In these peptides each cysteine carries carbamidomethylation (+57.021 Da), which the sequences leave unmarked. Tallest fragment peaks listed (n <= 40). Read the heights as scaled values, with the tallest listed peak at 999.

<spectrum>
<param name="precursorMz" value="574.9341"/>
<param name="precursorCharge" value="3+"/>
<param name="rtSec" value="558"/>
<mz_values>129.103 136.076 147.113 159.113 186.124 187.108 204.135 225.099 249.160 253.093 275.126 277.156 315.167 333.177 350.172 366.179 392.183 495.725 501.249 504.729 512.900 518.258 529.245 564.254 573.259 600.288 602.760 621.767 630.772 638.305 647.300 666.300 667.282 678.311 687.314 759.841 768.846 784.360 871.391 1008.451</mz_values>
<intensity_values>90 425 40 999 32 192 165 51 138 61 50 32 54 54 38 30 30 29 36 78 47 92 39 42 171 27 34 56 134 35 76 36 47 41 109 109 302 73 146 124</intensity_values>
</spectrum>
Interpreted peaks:
159.113 a2+
136.076 imm Y
768.846 y13++
187.108 b2+
573.259 y10++
204.135 y2+
871.391 y8+
249.160 int. YI-CO
630.772 y11++
1008.451 y9+
687.314 y12++
759.841 y13-H2O++
518.258 y5+
129.103 y1-H2O+
504.729 y9++
647.300 y6+
784.360 y7+
253.093 int. DH
621.767 y11-H2O++
315.167 y3-H2O+
333.177 y3+
225.099 int. HS
275.126 int. HH
512.900 y13+++
564.254 y10-H2O++
678.311 y12-H2O++
147.113 y1+
529.245 int. YIDH
350.172 b3+
186.124 y2-H2O+
277.156 int. YI
366.179 int. IDH
392.183 int. YID
495.725 y9-H2O++
Assignment: SVYIDHHSHEGQEGK
Est. probability: 0.99
Mods: none; Calculated mass: 1721.7758 Da; Precursor error: +2.7 ppm; Explained intensity: 95%; Cleavages seen: 12 of 14; Species: Candidatus Nitrospira; Observed mass: 1721.780 Da

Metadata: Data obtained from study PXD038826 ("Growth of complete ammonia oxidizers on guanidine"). organism=Candidatus Nitrospira inopinata. Enzyme: trypsin. Run on Q Exactive HF, fragmented with HCD.